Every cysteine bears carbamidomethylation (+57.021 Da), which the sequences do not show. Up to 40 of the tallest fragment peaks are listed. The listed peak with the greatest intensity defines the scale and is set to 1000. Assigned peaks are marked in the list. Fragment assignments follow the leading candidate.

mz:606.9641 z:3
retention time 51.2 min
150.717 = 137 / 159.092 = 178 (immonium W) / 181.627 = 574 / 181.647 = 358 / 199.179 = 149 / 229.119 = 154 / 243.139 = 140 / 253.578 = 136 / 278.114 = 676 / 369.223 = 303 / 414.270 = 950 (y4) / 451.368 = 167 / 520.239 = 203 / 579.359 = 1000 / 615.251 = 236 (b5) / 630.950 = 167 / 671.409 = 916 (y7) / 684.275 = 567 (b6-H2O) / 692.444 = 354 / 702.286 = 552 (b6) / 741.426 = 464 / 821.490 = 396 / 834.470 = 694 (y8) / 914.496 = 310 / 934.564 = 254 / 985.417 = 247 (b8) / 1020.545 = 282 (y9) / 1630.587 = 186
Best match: HSQDFSPWYGSIPGLK (prob. 0.90)
Theoretical neutral mass: 1817.8737 Da | Mass error: -1.8 ppm | Explained intensity: 43% | Bond coverage: 6 of 15 | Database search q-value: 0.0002 | Residues whose order the peaks leave open: H1-F5, G10-I12, P13-K16

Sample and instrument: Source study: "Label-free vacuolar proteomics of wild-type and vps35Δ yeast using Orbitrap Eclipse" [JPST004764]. Species sampled: Saccharomyces cerevisiae. Sample details: strain: BY4741; material: isolated vacuoles; genotype: wild type; time: stationary phase. The protein sample was treated with trypsin for digestion. Fragmentation by HCD; spectra measured on Orbitrap Eclipse.